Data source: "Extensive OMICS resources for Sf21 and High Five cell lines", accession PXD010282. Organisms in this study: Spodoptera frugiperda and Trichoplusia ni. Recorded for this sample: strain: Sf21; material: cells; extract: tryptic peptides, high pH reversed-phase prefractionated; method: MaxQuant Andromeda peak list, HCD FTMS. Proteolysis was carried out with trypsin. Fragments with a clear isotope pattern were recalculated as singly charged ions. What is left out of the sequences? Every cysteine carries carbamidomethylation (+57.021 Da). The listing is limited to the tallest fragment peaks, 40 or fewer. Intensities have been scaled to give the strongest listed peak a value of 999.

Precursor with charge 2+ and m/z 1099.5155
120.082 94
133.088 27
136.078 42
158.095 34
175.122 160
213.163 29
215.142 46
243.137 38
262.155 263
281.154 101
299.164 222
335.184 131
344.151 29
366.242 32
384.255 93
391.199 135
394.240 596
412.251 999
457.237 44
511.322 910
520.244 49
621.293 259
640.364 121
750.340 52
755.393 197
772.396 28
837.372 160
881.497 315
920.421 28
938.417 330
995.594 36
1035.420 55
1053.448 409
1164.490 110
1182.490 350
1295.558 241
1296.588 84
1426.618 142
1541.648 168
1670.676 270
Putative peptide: VVTLVEDM[Oxidation]LEDTSETEESR
Assignment confidence: 90%
PTMs: oxidation on M8; Molecular formula: C89H148N22O40S; Calculated monoisotopic mass: 2196.9944 Da; Mass error: +10.0 ppm; Intensity explained: 32%; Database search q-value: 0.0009; Source protein: peptidylprolyl isomerase (LOC118269798, A0A2H1W3B0); Protein positions: 282-300; Species: Spodoptera frugiperda
Fragment annotation: y1-NH3 = 158.095 | y1 = 175.122 | y2 = 262.155 | int. VED = 344.151 | y3 = 391.199 | int. LVED = 457.237 | y4 = 520.244 | y5 = 621.293 | y6 = 750.340 | y7 = 837.372 | y8 = 938.417 | y9 = 1053.448 | y10-H2O = 1164.490 | y10 = 1182.490